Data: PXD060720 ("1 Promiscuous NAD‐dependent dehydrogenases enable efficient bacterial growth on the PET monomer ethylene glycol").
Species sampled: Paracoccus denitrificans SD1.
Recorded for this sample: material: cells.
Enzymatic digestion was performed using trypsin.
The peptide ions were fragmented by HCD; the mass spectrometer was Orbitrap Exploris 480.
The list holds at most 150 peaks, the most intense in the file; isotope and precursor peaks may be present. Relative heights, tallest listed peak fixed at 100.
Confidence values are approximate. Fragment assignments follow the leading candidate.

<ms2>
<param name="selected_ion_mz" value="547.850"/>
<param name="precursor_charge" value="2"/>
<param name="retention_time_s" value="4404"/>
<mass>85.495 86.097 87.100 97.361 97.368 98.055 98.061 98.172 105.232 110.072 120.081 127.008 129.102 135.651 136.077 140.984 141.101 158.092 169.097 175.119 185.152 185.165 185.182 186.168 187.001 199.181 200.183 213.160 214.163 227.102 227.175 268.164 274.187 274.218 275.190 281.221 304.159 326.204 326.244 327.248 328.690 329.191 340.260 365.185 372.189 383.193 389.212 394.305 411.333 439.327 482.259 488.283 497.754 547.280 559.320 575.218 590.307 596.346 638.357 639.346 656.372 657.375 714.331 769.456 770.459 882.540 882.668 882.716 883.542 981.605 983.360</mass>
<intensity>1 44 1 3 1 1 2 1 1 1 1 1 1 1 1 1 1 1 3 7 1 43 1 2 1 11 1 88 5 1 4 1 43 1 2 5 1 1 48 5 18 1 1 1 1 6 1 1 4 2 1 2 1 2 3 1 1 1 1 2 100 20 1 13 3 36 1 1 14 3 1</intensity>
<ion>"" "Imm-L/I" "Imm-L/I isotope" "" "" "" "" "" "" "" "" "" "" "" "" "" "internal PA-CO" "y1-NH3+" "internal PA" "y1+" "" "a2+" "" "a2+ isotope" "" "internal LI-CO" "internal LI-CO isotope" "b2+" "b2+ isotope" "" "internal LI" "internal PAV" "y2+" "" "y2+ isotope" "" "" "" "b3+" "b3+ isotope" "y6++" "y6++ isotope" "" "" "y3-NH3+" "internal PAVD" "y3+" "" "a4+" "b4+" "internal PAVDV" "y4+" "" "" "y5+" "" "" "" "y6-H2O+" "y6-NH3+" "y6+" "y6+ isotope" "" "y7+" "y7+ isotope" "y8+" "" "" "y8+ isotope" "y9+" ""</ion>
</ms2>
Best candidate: IVLIPAVDVR
Probability correct: 0.99
Other candidates: nothing close
Modifications: none | Protein: Putative transcriptional regulator, Crp/Fnr family (Pden_4238, A1B9V8) | Neutral mass: 1093.685 Da